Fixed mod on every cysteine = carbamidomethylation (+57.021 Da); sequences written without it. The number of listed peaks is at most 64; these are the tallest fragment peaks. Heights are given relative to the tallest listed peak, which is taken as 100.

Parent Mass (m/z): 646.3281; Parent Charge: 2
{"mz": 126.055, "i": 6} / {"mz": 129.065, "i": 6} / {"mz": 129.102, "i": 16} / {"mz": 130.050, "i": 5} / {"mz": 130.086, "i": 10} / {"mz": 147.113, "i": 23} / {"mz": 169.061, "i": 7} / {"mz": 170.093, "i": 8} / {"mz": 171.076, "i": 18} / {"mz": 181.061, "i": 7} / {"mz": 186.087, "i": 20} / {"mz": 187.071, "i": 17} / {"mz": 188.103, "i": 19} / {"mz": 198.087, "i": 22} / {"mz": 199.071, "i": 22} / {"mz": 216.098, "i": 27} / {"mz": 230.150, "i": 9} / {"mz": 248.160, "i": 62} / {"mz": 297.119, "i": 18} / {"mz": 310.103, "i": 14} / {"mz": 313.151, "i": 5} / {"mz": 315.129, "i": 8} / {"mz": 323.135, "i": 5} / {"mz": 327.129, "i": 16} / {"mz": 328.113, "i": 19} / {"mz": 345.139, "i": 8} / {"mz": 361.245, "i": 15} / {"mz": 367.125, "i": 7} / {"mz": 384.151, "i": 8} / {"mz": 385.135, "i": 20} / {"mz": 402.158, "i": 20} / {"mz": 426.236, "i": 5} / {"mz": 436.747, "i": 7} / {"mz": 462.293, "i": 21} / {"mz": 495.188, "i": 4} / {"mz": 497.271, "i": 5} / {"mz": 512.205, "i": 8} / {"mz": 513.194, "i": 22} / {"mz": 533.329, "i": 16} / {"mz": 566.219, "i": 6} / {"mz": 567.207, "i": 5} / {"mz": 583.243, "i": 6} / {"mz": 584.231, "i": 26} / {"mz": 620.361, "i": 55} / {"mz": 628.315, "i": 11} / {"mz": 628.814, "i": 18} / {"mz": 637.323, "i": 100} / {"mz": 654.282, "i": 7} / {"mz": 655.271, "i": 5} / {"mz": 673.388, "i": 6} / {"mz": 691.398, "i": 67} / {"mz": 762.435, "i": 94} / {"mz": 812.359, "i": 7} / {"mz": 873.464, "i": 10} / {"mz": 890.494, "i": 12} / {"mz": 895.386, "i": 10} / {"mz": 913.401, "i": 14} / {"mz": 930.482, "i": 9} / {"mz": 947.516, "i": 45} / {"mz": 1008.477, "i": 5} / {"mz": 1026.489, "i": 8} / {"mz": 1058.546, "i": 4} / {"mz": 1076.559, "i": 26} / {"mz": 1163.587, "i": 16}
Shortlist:
#1 QSEGQAASATITK [0.99]
Mods: none
Molecular formula: C52H90N16O22
Precursor error: +0.1 ppm
Bonds covered: 12 of 12
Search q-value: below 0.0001
Source protein: B30.2/SPRY domain-containing protein (si:ch211-14a17.10, A0A8P4GA14)
Location: 944-956
Observed mass: 1290.642 Da
Residues whose order the peaks leave open: none
Annotation:
- y1, 147.113
- y2, 248.160
- y3, 361.245
- y4, 462.293
- y5, 533.329
- y6, 620.361
- y7, 691.398
- y8, 762.435
- y9, 890.494
- y10, 947.516
- y11, 1076.559
- y12, 1163.587
- b2, 216.098
- b3, 345.139
- b4, 402.158
- y1-H2O, 129.102
- y1-NH3, 130.086
- y2-H2O, 230.150
- y7-H2O, 673.388
- y9-NH3, 873.464
- y9-H2O++, 436.747
- y10-NH3, 930.482
- y11-H2O, 1058.546
- b2-H2O, 198.087
- b2-NH3, 199.071
- b3-H2O, 327.129
- b3-NH3, 328.113
- b4-H2O, 384.151
- b4-NH3, 385.135
- b5-H2O, 512.205
- b5-NH3, 513.194
- b6-H2O, 583.243
- b6-NH3, 584.231
- b7-H2O, 654.282
- b7-NH3, 655.271
- b9-H2O, 812.359
- b10-H2O, 913.401
- b11-H2O, 1026.489
- a2, 188.103
- precursor-H2O++, 637.323
- int(EG-H2O), 169.061
- int(GQ), 186.087
- int(EG), 187.071
- int(EGQ-H2O), 297.119
- int(EGQ), 315.129

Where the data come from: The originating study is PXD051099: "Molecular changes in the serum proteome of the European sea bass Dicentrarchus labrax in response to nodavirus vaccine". The sample is from Dicentrarchus labrax. Cleavage enzyme: trypsin. Run on Orbitrap Exploris 480.